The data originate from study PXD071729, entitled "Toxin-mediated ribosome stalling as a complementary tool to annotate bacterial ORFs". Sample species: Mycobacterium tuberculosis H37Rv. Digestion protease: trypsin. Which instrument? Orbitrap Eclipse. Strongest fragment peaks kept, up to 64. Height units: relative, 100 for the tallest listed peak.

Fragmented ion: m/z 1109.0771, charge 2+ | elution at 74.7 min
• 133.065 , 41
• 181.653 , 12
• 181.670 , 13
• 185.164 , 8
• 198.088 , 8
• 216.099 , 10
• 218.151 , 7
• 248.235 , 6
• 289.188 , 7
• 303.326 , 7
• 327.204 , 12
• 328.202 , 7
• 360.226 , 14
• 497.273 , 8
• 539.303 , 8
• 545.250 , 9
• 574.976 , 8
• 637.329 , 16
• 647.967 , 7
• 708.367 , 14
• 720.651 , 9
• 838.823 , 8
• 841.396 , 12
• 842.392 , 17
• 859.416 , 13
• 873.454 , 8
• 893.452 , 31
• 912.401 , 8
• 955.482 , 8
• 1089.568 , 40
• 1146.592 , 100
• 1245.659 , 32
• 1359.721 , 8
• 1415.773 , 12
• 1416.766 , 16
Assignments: 218.151 (y2 +AK) | 289.188 (y3 +A) | 360.226 (y4 +A) | 637.329 (y6 +NY) | 708.367 (y7 +A) | 893.452 (y9 +GQ) | 1089.568 (y11 +PV) | 1146.592 (y12 +G) | 1245.659 (y13 +V) | 1415.773 (y15 +GL) | 327.204 (b3 +LVN) | 859.416 (b9) | 497.273 (b5-H2O) | 841.396 (b9-H2O) | 842.392 (b9-NH3) | 955.482 (b10-NH3) | 185.164 (a2) | 198.088 (int(NT-H2O)) | 216.099 (int(NT)) | 1416.766 (y15 13C)
Ranked matches:
1. LVNTSSEAGLVGPVGQANYAAAK	0.99
Modifications: none; Error: -1.8 ppm; Matched intensity: 71%; Cleavages seen: 12 of 22; From protein: Hydroxyacyl-CoA dehydrogenase ChsB1 (chsB1, O53547); Location: 163-185; Species: Mycobacterium tuberculosis; Observed mass: 2216.140 Da